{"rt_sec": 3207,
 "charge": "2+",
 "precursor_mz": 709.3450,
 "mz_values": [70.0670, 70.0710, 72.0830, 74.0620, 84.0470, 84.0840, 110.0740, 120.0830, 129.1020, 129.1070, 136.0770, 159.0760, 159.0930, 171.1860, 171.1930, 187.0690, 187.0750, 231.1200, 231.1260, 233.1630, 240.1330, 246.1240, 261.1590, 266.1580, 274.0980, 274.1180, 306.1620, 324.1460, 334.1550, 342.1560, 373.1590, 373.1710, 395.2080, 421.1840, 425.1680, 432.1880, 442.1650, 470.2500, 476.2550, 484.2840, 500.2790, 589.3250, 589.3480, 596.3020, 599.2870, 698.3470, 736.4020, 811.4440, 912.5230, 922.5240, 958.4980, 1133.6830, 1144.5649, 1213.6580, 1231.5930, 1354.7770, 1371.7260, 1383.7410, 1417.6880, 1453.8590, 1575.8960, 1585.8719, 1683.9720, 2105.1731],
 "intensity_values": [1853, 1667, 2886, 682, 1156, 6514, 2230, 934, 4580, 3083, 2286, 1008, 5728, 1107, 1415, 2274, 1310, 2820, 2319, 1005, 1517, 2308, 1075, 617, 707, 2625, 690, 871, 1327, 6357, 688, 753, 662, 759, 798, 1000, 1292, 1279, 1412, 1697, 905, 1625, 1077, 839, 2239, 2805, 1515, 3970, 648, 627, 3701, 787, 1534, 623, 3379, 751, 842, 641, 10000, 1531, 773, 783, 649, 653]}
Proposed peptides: {"GESWFLVEKHW": 0.99}
Elemental formula: C69H92N16O17
Theoretical neutral mass: 1416.6826 Da
Error: -5.1 ppm
Order not shown by the fragments: G1-E2, H10-W11
Peak assignments: y2 342.1560 | y3 470.2500 | y4 599.2870 | y5 698.3470 | y6 811.4440 | y7 958.4980 | y8 1144.5649 | y9 1231.5930 | b2 187.0690 | b3 274.0980 | b4-H2O 442.1650 | a2 159.0760 | int(SWF) 421.1840 | immonium V 72.0830 | immonium H 110.0740 | immonium F 120.0830 | immonium W 159.0930

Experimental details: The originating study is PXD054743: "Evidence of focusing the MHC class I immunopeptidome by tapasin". Taxonomy: Homo sapiens. Conditions of this sample: strain: LCL 721.220; material: B-lymphoblast cell line; genotype: HLA-B*44:02 with tapasin; extract: MHC class I immunoaffinity purified peptides, acid eluted; fraction: 2. No protease was added before measurement. Data were collected on TripleTOF 5600.